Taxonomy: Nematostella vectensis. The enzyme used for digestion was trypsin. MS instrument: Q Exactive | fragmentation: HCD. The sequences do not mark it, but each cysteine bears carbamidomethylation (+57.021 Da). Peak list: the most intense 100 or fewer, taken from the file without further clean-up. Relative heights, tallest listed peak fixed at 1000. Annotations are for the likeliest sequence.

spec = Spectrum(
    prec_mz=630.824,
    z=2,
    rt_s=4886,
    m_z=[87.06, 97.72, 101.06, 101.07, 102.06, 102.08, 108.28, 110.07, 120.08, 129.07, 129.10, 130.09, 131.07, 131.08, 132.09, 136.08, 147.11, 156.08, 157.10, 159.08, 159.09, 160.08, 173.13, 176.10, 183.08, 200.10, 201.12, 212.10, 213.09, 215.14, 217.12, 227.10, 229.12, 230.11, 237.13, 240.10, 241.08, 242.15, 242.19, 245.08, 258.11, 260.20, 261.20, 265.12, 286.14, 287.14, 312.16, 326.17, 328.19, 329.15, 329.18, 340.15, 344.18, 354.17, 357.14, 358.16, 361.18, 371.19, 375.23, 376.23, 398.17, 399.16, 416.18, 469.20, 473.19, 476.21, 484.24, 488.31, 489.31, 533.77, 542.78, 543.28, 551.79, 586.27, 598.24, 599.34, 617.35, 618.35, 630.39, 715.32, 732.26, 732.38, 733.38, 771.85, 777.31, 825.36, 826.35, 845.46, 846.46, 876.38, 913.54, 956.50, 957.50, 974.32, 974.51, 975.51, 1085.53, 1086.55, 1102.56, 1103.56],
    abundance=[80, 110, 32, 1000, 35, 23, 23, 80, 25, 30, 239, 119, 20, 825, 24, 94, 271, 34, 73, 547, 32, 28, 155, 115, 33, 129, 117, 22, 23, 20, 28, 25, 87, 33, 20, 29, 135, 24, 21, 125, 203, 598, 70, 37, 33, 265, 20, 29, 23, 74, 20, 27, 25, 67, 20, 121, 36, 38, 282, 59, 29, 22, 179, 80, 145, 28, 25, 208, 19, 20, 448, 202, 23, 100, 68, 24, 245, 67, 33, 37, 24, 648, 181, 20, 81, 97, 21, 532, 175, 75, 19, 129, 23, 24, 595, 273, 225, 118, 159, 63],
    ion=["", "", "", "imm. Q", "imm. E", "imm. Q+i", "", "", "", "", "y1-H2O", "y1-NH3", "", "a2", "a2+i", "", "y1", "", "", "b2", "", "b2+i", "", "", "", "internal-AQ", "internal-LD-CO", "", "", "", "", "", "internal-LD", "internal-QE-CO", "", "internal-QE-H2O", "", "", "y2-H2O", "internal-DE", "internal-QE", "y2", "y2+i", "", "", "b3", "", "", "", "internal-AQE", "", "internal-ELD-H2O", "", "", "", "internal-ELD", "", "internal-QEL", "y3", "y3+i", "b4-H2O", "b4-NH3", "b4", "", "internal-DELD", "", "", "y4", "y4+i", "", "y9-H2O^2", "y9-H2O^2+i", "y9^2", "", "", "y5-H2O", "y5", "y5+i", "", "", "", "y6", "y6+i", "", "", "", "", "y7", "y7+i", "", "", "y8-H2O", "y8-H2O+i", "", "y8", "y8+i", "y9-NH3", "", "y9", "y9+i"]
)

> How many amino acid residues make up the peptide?
It has 11 residues.

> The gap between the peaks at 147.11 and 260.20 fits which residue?
Observed difference: 113.09. Matching residue: leucine or isoleucine (L/I). Residue mass: 113.08.

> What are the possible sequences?
SAQELDELDLK
ID confidence: very strong
Also possible: n/a

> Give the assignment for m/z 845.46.
Assignment for m/z 845.46: y7, i.e. the last 7 residues (LDELDLK), charge 1+.

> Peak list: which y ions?
y1, y2, y3, y4, y5, y6, y7, y8 and y9.

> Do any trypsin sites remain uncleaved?
No missed cleavages.